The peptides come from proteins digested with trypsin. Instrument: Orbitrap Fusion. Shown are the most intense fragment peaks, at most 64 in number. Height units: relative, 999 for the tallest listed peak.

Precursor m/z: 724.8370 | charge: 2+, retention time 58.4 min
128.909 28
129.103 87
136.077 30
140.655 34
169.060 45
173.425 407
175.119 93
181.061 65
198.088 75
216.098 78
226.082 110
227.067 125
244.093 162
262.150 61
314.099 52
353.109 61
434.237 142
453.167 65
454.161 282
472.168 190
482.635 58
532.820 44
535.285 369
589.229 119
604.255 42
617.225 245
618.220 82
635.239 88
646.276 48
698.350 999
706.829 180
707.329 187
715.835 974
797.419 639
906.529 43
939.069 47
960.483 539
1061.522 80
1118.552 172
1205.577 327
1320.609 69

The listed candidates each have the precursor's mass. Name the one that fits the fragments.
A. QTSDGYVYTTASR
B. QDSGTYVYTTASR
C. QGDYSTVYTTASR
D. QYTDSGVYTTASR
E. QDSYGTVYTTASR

B, QDSGTYVYTTASR. b and y ions that find a matching peak: 8 for A, 12 for B, 7 for C, 7 for D and 10 for E.

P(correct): 0.99
Ions assigned: {"immonium Y": 136.077, "y1": 175.119, "a2": 216.098, "b2-H2O": 226.082, "b2-NH3": 227.067, "b2": 244.093, "y2": 262.150, "b3-NH3": 314.099, "y4": 434.237, "b5-NH3": 472.168, "y5": 535.285, "b6-NH3": 635.239, "y6": 698.350, "precursor-H2O++": 715.835, "y7": 797.419, "y8": 960.483, "y9": 1061.522, "y10": 1118.552, "y11": 1205.577, "y12": 1320.609}